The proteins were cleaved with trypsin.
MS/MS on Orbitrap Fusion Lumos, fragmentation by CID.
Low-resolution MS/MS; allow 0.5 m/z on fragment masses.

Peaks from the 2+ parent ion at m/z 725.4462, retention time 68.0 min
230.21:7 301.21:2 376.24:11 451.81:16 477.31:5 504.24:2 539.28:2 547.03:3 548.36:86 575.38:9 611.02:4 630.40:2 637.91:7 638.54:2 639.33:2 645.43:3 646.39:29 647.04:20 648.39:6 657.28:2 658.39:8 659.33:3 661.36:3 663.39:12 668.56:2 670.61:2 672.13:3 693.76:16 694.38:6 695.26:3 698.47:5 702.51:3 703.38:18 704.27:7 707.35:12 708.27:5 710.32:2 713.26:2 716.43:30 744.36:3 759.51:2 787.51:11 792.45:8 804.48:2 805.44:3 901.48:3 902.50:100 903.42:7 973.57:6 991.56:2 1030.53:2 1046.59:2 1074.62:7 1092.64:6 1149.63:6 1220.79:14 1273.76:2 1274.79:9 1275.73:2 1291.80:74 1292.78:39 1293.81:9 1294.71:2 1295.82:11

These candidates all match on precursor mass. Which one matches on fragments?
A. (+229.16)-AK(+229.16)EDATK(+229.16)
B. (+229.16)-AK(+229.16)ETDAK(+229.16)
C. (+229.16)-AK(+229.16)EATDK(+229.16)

Choice A, (+229.16)-AK(+229.16)EDATK(+229.16).

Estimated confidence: very high, 99%
Ion assignments:
301.21,b(1)
376.24,y(1)
451.81,b(4)^2+
477.31,y(2)
548.36,y(3)
575.38,y(6)^2+
630.40,a(2)
645.43,y(4)-H2O
646.39,y(4)-NH3
658.39,b(2)
659.33,b(2) 13C
663.39,y(4)
716.43,precursor-H2O^2+
759.51,a(3)
787.51,b(3)
792.45,y(5)
902.50,b(4)
903.42,b(4) 13C
973.57,b(5)
1074.62,b(6)
1149.63,y(6)